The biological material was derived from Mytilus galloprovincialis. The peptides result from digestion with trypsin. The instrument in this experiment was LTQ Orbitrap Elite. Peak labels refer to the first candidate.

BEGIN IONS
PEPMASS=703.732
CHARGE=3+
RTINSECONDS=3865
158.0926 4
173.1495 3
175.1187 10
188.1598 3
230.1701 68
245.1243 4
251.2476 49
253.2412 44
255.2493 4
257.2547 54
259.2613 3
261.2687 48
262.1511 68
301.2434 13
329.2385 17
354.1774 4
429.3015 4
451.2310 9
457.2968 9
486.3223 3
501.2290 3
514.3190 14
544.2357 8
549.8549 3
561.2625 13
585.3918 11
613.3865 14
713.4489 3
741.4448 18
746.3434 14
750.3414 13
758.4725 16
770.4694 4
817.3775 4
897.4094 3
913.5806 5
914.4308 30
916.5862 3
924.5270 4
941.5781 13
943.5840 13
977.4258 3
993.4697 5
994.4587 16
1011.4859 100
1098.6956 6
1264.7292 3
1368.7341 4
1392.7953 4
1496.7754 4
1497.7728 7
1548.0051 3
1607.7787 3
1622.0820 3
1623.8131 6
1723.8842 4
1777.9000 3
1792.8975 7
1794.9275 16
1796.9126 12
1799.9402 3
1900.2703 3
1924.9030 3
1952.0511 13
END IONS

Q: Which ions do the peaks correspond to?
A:
y1-NH3 158.0926
y1 175.1187
intact tag 230.1701
y2-NH3 245.1243
y2 262.1511
a1 301.2434
b1 329.2385
internal PAGQ 354.1774
a2 429.3015
internal PPAGQ 451.2310
b2 457.2968
a3 486.3223
b3 514.3190
y5-NH3 544.2357
b6 2+ 549.8549
y5 561.2625
a4 585.3918
b4 613.3865
a5 713.4489
b5 741.4448
y7 746.3434
y8 817.3775
y9-NH3 897.4094
y9 914.4308
b14 2+ 924.5270
y10-H2O 993.4697
y10-NH3 994.4587
y10 1011.4859
b6 1098.6956
y11 1368.7341

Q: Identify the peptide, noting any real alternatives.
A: (+229.16)-VQGVQK(+229.16)PPAGQPSDSR
Reliability: 0.99